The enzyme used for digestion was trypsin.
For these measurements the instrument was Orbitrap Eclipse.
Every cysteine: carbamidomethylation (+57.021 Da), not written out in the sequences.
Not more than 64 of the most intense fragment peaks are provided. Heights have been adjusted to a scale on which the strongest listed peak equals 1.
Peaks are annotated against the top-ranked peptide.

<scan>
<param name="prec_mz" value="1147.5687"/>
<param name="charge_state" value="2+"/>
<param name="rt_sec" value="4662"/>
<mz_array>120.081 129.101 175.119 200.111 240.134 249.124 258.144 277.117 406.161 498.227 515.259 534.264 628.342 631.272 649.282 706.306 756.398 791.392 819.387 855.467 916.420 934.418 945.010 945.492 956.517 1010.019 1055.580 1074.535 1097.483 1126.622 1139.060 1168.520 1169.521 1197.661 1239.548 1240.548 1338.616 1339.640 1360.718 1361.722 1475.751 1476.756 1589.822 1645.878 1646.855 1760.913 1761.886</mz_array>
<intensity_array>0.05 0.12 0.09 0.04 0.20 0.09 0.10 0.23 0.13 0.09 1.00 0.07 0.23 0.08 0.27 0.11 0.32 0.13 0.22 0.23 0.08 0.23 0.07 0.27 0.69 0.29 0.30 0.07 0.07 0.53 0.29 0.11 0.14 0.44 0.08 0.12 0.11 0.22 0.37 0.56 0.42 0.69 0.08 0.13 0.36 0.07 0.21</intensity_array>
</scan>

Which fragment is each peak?
ion	m/z
y1 +R	175.119
y5	515.259
y6 +L	628.342
y7 +Q	756.398
y8 +V	855.467
y9 +T	956.517
y10 +V	1055.580
y11 +A	1126.622
y12 +A	1197.661
y13 +Y	1360.718
y14 +D	1475.751
y16 +GI	1645.878
b2 +FE	277.117
b3 +E	406.161
b4 +K	534.264
b5 +D	649.282
b6 +G	706.306
b7 +I	819.387
b8 +D	934.418
b9 +Y	1097.483
b10 +A	1168.520
b11 +A	1239.548
b12 +V	1338.616
y5-NH3	498.227
b5-H2O	631.272
b8-H2O	916.420
b16-H2O	1761.886
a2	249.124
a7	791.392
precursor-NH3^2+	1139.060
internal-EK-H2O	240.134
internal-EK	258.144
F immonium	120.081
b10 M+1	1169.521
b11 M+1	1240.548
y13 M+1	1361.722
y14 M+1	1476.756

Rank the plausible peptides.
* FEEKDGIDYAAVTVQLPGGER 99%

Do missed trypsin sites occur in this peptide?
The missed-cleavage count is 1, with no cut after K4.

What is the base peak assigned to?
At m/z 515.259: y5, corresponding to the last 5 residues (PGGER), charge 1+.

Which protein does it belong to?
Oxygen-evolving enhancer protein 1, chloroplastic (PSBO, P14226, Pisum sativum), residues 184 to 204 (not unique: other genes encoding it, 1).

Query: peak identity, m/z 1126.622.
You are looking at y11 at m/z 1126.622, which corresponds to the last 11 residues (AVTVQLPGGER), charge 1+.